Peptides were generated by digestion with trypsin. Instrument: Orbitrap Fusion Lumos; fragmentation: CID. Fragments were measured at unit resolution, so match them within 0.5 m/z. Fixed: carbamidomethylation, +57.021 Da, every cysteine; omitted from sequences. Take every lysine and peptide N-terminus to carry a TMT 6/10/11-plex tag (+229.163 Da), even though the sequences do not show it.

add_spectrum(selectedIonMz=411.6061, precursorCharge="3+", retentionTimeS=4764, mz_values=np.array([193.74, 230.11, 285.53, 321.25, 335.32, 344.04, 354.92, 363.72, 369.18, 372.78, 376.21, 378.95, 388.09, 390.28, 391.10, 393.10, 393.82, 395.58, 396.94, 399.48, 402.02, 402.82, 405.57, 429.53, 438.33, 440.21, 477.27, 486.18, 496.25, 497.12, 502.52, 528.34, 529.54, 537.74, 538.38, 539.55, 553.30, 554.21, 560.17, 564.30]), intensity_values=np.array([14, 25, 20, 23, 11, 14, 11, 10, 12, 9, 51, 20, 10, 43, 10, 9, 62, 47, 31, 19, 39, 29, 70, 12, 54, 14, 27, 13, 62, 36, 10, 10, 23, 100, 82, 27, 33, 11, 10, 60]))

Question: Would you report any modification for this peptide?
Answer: Modifications to report: none.

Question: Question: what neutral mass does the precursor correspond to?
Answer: The calculation (m/z − 1.00728) × 3 returns 1231.796 Da.

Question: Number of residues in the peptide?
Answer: Residues: 7.

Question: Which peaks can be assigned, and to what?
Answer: y1 +K at 376.21, y2 +T at 477.27, y3 +S at 564.30, b1++ +R at 193.74, b4++ +ALV at 335.32, b5++ +S at 378.95, b6++ +T at 429.53, b2-NH3 at 440.21, precursor-H2O+++ at 405.57

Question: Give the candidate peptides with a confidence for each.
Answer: RALVSTK
Conf.: 98%
Lower-ranked matches: none

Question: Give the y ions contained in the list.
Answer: y1, y2 and y3.

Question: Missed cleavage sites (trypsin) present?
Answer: missed=1; after R1.

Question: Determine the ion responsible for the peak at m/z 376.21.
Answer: m/z: 376.21 | Ion: y1 | Description: the last residue (K), charge 1+